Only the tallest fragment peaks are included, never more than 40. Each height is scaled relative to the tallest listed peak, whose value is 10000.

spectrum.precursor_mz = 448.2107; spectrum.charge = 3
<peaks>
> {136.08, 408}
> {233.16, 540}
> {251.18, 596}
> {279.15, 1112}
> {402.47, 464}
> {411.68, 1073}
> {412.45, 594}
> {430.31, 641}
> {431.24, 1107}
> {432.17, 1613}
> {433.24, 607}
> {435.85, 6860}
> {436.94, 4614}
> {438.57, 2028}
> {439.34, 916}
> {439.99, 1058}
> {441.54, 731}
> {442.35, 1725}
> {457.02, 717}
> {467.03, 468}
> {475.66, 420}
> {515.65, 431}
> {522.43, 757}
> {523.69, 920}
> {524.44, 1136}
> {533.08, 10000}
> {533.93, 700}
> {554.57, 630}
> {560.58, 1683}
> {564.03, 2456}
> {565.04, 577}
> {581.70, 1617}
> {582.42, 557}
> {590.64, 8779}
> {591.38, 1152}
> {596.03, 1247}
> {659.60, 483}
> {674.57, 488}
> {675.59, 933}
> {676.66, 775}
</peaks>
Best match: YDNQYHSLFR
Estimated probability: 99%
Modified residues: none; Calculated mass: 1341.6102 Da; Mass error: +0.1 ppm; Matched intensity: 37%; Observed mass: 1341.610 Da; Residues whose order the peaks leave open: Q4-H6, S7-R10
Ion assignments:
  533.08 y8++
  590.64 y9++
  442.35 precursor-H2O+++
  279.15 b2
  522.43 y4
  251.18 a2
  475.66 y7++

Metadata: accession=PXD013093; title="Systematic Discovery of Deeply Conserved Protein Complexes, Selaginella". This sample is of Selaginella moellendorffii origin. Sample conditions: run type: fraction series; material: green tissue; extract: native protein extract, size exclusion chromatography; fraction: SEC fraction 06. Digestion enzyme: trypsin. MS instrument: Orbitrap Fusion Lumos. Fragment tolerance: 0.5 m/z.